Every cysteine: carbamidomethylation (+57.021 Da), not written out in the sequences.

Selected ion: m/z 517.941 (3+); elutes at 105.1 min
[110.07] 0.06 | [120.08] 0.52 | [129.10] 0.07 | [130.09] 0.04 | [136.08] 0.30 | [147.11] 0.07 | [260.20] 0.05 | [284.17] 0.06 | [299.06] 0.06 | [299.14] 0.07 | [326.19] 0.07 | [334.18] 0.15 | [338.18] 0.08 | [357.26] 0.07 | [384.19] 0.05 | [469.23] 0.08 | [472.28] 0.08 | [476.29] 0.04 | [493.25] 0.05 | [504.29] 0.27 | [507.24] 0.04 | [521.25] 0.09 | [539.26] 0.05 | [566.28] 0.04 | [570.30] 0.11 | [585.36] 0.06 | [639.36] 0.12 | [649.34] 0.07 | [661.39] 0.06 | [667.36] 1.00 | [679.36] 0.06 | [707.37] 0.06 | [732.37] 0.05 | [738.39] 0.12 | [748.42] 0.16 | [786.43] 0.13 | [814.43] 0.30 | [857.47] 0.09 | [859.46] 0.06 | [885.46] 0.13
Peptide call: RSIFYFAPTNAHK
Conf.: 0.99
Other possibilities: none close
PTMs: none | Calculated monoisotopic mass: 1550.7994 Da | Explained intensity: 76% | Cleavages seen: 7 of 12 | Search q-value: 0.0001 | Measured neutral mass: 1550.801 Da
What each peak is: 667.36 -> b5; 120.08 -> F immonium; 136.08 -> Y immonium; 814.43 -> b6; 504.29 -> b4; 334.18 -> b5 2+; 786.43 -> a6; 885.46 -> b7; 738.39 -> y7; 639.36 -> a5; 570.30 -> y5; 521.25 -> PTNAH internal; 857.47 -> a7; 338.18 -> y3-NH3; 649.34 -> b5-H2O; 129.10 -> y1-H2O; 147.11 -> y1; 110.07 -> H immonium; 284.17 -> y2; 384.19 -> APTN internal; 130.09 -> y1-NH3

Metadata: Recorded for this sample: organism: Helicobacter pylori. The peptides result from digestion with trypsin.